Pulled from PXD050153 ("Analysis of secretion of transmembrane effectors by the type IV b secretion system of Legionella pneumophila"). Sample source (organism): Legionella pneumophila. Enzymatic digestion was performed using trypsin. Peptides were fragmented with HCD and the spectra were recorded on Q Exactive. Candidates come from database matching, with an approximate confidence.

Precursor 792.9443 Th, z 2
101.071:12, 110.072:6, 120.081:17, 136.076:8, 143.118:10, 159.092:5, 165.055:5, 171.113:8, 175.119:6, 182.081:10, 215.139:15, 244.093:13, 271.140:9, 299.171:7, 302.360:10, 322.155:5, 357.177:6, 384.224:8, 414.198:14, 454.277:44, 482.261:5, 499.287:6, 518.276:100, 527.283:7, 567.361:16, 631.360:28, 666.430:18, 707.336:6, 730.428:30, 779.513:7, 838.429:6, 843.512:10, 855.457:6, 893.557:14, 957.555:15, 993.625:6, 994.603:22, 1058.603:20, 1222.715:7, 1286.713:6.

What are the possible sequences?
GLQDLTNLVIPVM(ox)R
Match probability: 99%

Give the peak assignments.
m/z 175.119: y1
m/z 322.155: y2
m/z 518.276: y4
m/z 631.360: y5
m/z 730.428: y6
m/z 843.512: y7
m/z 957.555: y8
m/z 1058.603: y9
m/z 1286.713: y11
m/z 171.113: b2
m/z 299.171: b3
m/z 414.198: b4
m/z 527.283: b5
m/z 855.457: b8
m/z 454.277: y4-CH4SO
m/z 567.361: y5-CH4SO
m/z 666.430: y6-CH4SO
m/z 779.513: y7-CH4SO
m/z 893.557: y8-CH4SO
m/z 994.603: y9-CH4SO
m/z 1222.715: y11-CH4SO
m/z 838.429: b8-NH3
m/z 143.118: a2
m/z 499.287: a5
m/z 215.139: internal-LT
m/z 244.093: internal-QD
m/z 357.177: internal-LQD
m/z 101.071: imm Q